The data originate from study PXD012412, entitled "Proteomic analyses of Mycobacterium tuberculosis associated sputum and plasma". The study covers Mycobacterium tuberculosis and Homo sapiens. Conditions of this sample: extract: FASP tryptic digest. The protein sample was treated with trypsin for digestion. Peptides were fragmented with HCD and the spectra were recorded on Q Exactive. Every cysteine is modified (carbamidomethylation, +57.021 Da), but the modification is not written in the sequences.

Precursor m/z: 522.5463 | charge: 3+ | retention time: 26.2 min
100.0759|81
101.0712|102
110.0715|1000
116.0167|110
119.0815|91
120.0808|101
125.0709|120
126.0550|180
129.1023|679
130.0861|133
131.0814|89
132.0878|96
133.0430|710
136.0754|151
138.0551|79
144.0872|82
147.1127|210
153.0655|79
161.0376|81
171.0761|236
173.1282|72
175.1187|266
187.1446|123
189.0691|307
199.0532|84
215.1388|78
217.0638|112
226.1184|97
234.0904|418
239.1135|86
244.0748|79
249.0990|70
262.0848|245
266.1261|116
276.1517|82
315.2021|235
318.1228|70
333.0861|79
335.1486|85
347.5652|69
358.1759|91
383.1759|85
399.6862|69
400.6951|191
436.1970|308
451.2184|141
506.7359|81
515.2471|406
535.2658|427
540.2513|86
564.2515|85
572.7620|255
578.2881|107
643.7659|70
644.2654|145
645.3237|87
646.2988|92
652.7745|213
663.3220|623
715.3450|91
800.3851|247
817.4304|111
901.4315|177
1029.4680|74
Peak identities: imm(H) at 110.0715; a1 at 133.0430; y5 at 663.3220; y4 at 535.2658; a2 at 234.0904; y9^2+ at 515.2471; y3 at 436.1970; y1 at 175.1187; y10^2+ at 572.7620; y6 at 800.3851; b2 at 262.0848; y11^2+ at 652.7745; y6^2+ at 400.6951; y7 at 901.4315; y11-NH3^2+ at 644.2654; y7^2+ at 451.2184; int HQ at 266.1261; imm(Q) at 101.0712; y5-NH3 at 646.2988; int TH at 239.1135; y10-NH3^2+ at 564.2515; y2 at 335.1486; y9-NH3^2+ at 506.7359; b2-H2O at 244.0748; int CN(deam)G at 333.0861; y2-NH3 at 318.1228; y11-H2O^2+ at 643.7659
Call: CTCN(deam)GATHQVTCR
Confidence: 99%
Modifications: deamidation on N4
Formula: C58H96N22O23S3
Mass error: -0.6 ppm
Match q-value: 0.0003
Protein: IgGFc-binding protein (FCGBP, Q9Y6R7)
Stretches of unproven order: C1-T2, G5-A6